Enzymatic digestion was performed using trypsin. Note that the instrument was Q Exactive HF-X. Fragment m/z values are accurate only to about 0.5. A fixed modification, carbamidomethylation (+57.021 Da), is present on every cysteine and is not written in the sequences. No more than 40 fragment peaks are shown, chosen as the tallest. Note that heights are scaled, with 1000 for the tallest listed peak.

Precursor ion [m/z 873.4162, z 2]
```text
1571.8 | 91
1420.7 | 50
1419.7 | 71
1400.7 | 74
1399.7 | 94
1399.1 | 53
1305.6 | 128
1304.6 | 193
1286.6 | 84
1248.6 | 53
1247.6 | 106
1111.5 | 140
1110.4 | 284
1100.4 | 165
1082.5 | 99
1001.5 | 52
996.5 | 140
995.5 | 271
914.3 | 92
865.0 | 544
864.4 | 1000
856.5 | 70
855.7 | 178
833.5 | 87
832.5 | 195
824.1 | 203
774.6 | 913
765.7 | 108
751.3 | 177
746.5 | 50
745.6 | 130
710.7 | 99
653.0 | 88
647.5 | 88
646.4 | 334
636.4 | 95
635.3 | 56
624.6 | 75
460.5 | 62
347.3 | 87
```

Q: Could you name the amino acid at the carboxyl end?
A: That is arginine (R).

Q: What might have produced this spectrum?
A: VVGADGHDYSVWIGDR (confidence 99%)

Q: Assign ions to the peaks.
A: y3+ (347.3); y4+ (460.5); y10++ (624.6); b7+ (636.4); y5+ (646.4); y5+ 13C (647.5); y11++ (653.0); y12++ (710.7); y6+ or y13++ (745.6); b8+ (751.3); y14++ (774.6); y15++ (824.1); y7+ (832.5); y7+ 13C (833.5); precursor-H2O++ (864.4); b9+ (914.3); y8+ (995.5); y8+ 13C (996.5); b10+ (1001.5); b11-H2O+ (1082.5); b11+ (1100.4); y9+ (1110.4); y9+ 13C (1111.5); y10+ (1247.6); y10+ 13C (1248.6); b12+ (1286.6); y11+ (1304.6); y11+ 13C (1305.6); b13+ (1399.7); b13+ 13C (1400.7); y12+ (1419.7); y12+ 13C (1420.7); b15+ (1571.8)

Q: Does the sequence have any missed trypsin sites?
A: None were missed.